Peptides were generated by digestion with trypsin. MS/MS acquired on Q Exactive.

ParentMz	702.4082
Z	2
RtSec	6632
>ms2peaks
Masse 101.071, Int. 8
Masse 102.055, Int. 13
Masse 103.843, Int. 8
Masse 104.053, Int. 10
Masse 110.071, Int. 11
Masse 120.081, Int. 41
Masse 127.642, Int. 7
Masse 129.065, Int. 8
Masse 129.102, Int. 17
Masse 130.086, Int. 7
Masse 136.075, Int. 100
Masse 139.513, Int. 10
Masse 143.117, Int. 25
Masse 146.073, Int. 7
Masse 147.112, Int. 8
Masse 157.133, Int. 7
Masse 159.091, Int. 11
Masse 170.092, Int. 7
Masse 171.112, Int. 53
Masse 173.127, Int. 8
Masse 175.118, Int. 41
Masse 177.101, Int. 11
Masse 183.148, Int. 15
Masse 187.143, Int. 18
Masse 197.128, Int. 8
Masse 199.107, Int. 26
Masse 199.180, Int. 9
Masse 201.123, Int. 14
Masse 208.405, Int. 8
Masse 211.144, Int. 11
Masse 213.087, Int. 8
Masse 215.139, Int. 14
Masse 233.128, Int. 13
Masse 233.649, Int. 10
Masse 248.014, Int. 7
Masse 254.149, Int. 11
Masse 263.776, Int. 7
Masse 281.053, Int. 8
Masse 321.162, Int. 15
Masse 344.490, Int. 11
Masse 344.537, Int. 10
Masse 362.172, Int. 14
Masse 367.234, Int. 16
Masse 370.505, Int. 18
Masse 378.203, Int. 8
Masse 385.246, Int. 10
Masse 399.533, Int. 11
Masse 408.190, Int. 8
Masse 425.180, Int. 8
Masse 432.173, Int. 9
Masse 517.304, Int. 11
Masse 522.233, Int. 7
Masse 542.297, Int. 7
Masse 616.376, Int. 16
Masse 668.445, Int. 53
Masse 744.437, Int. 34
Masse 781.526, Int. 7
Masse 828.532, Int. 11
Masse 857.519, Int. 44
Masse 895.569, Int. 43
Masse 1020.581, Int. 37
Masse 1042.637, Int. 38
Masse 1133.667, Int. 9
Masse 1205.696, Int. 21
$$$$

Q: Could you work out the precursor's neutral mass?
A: M = (m/z − 1.00728) × 2 = 1402.802 Da.

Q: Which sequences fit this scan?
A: TPYFNLPAILVR
Confidence: 0.99

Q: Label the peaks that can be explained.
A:
m/z 175.118: y1
m/z 668.445: y6
m/z 781.526: y7
m/z 895.569: y8
m/z 1042.637: y9
m/z 1205.696: y10
m/z 199.107: b2
m/z 362.172: b3
m/z 171.112: a2
m/z 183.148: LP-CO internal
m/z 211.144: LP internal
m/z 408.190: PYF internal
m/z 425.180: YFN internal
m/z 522.233: PYFN internal
m/z 120.081: immonium F
m/z 136.075: immonium Y

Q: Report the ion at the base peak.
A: m/z 136.075, ion immonium Y, the immonium ion of tyrosine.

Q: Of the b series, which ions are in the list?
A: b2 and b3.

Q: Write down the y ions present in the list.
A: y1, y6, y7, y8, y9 and y10.